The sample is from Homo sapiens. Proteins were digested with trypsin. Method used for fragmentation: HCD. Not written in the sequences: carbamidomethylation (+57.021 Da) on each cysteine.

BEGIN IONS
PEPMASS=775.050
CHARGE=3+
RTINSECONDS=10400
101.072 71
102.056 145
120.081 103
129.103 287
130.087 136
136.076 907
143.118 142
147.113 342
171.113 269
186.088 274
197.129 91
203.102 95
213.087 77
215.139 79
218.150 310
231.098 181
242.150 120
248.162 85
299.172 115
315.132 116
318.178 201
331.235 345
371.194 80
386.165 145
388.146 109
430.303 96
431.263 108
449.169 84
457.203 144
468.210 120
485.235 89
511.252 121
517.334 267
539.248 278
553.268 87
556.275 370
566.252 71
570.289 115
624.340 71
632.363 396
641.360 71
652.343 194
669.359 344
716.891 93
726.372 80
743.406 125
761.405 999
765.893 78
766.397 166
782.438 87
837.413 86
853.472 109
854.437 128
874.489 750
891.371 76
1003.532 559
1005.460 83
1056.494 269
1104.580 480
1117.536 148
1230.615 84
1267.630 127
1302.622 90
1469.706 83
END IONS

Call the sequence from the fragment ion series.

Neutral mass 2322.128 Da (precursor m/z 775.050, 3+).

Stepping through the y ions from the C-terminus, beginning from water plus a proton (19.018):
y1 147.113: +128.095 = K
y2 218.150: +71.037 = A
y3 331.235: +113.085 = L/I
y4 430.303: +99.068 = V
y5 517.334: +87.031 = S
y6 632.363: +115.029 = D
y7 761.405: +129.042 = E
y8 874.489: +113.084 = L/I
y9 1003.532: +129.043 = E
y10 1104.580: +101.048 = T
y ion 1469.706: +365.126 = a gap, not read here
Mass difference, last y ion to MH+: 853.43 = a gap, not read here

b ladder, starting at 1.007 for a proton, read from the N-terminus:
b2 171.113: +170.106 = possibly A + V, or G + L/I
b3 242.150: +71.037 = A
b4 371.194: +129.044 = E
b5 485.235: +114.041 = N
b6 556.275: +71.040 = A
b7 669.359: +113.084 = L/I
b8 726.372: +57.013 = G
b9 854.437: +128.065 = Q
b11 1056.494: +202.057 = possibly D + S

Joining the ladders at b 1056.494 and y 1104.580: 163.07 = Y

The steps fix <gap 170.106>AENALGQ<gap 202.057>YTELEDSVLAK, where a mass stands for residues that they leave open. Read L as L or I.

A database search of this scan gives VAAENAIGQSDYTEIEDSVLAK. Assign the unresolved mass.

Gap 170.106 -> VA (170.106)
Gap 202.057 -> SD (202.059)
Total: 2322.123 Da calculated, 2322.128 Da from the precursor.

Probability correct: 99%
Labelled peaks: 101.072 imm. Q; 102.056 imm. E; 129.103 y1-H2O; 130.087 y1-NH3; 136.076 imm. Y; 143.118 a2; 147.113 y1; 171.113 b2; 186.088 internal NA; 203.102 internal TE-CO; 213.087 internal TE-H2O; 218.150 y2; 231.098 internal TE; 242.150 b3; 299.172 internal NAI; 315.132 internal AEN; 331.235 y3; 371.194 b4; 386.165 internal AAEN; 388.146 internal GQSD; 430.303 y4; 468.210 b5-NH3; 485.235 b5; 517.334 y5; 539.248 b6-NH3; 556.275 b6; 632.363 y6; 641.360 a7; 669.359 b7; 726.372 b8; 761.405 y7; 837.413 b9-NH3; 854.437 b9; 874.489 y8; 1003.532 y9; 1056.494 b11; 1104.580 y10; 1469.706 y13